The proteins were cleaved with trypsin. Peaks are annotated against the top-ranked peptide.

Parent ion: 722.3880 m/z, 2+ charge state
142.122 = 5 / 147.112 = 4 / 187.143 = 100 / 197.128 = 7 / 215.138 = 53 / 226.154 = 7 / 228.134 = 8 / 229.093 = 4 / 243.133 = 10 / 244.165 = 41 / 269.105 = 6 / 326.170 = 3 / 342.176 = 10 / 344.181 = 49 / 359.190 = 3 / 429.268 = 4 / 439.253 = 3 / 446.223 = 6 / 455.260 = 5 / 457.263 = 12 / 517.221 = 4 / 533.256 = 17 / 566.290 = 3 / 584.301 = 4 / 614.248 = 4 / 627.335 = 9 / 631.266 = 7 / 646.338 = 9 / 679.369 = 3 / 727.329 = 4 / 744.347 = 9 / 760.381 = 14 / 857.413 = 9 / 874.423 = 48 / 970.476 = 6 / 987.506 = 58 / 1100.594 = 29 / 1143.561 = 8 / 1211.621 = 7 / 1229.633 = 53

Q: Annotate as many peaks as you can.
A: a2 187.14, y9 987.51, y11 1229.63, b2 215.14, b3 344.18, y8 874.42, y2 244.17, y10 1100.59, y5 533.26, y7 760.38, b4 457.26, int(IE) 243.13, int(LNN) 342.18, y6 646.34, int(LN) 228.13, y2-H2O 226.15, b2-H2O 197.13, y11-H2O 1211.62, y9-NH3 970.48, y4 446.22, int(ILNN) 455.26, int(NN) 229.09, a4 429.27, y1 147.11, b4-H2O 439.25, y3 359.19, b3-H2O 326.17

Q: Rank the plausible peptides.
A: TIEILNNLSSDPK
Match confidence: 99%

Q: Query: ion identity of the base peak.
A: m/z 187.143 is assigned as a2, that is, the first 2 residues (TI), charge 1+, minus CO.

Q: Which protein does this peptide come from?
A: Alpha,alpha-trehalose-phosphate synthase [UDP-forming] 5 (TPS5, O23617), residues 616 to 628.

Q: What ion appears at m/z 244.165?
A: m/z 244.165 corresponds to y2, i.e. the last 2 residues (PK), charge 1+.